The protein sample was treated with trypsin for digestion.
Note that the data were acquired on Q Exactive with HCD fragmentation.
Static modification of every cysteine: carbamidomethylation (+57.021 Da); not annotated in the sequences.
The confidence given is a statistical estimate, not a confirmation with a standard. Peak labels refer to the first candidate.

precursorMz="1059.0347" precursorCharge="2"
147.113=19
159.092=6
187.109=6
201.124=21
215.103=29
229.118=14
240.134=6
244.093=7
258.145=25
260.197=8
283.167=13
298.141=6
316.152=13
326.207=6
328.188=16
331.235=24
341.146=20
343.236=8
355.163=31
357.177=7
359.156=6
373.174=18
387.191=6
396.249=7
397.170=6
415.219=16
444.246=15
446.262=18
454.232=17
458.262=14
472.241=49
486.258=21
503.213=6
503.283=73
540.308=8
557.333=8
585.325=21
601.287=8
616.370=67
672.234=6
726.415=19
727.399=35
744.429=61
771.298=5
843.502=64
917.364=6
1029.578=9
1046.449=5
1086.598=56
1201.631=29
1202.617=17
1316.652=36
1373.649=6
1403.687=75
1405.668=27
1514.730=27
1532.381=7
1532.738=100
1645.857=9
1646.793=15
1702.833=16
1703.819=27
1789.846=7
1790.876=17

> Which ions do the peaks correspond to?
y1 147.11, y2 260.20, y3 331.24, y4 446.26, y5 503.28, y6 616.37, y7 744.43, y8 843.50, y9 1029.58, y10 1086.60, y11 1201.63, y12 1316.65, y13 1403.69, y14 1532.74, y16 1702.83, b2 215.10, b3 328.19, b4 415.22, b5 472.24, b6 585.33, y5-NH3 486.26, y7-H2O 726.42, y7-NH3 727.40, y14-H2O 1514.73, b5-H2O 454.23, a2 187.11, a5 444.25, a6 557.33, int. LS 201.12, int. DL 229.12, int. LSG-H2O 240.13, int. GDA 244.09, int. LSG 258.15, int. DLS-H2O 298.14, int. DLS 316.15, int. LGDA 357.18, int. DLSG 373.17, int. SGIE 387.19, Imm-W 159.09

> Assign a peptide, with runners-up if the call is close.
VDLSGIESDDGWVQLGDALK, secure